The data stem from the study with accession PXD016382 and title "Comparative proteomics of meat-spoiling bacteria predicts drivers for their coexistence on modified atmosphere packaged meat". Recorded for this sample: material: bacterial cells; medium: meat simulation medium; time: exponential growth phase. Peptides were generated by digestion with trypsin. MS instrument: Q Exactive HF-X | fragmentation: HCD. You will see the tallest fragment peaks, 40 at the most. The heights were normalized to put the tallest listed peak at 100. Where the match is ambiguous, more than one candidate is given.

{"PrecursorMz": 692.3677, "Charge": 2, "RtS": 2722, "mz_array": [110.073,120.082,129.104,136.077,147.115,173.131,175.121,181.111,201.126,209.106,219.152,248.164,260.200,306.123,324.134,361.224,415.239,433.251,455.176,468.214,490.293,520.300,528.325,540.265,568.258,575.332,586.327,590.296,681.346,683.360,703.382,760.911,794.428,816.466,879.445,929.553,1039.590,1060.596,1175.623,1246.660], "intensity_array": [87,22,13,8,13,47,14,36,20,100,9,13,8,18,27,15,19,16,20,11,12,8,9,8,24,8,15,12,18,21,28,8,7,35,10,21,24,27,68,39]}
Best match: HADMLIINDVSR [near certain, 99%]
PTMs: none
Elemental formula: C58H98N18O19S
Explained intensity: 68%
Bond coverage: 9 of 11
Source protein: Coenzyme A biosynthesis bifunctional protein CoaBC (coaBC, A0ABS7V543)
Position in protein: 342-353
Species: Leuconostoc gelidum
Precursor neutral mass: 1382.721 Da
Explained peaks: 110.073 (Imm-H); 175.121 (y1); 181.111 (a2); 209.106 (b2); 306.123 (b3-H2O); 324.134 (b3); 361.224 (y3); 455.176 (b4); 540.265 (a5); 568.258 (b5); 590.296 (y5); 681.346 (b6); 683.360 (prec-H2O^2); 703.382 (y6); 794.428 (b7); 816.466 (y7); 929.553 (y8); 1060.596 (y9); 1175.623 (y10); 1246.660 (y11)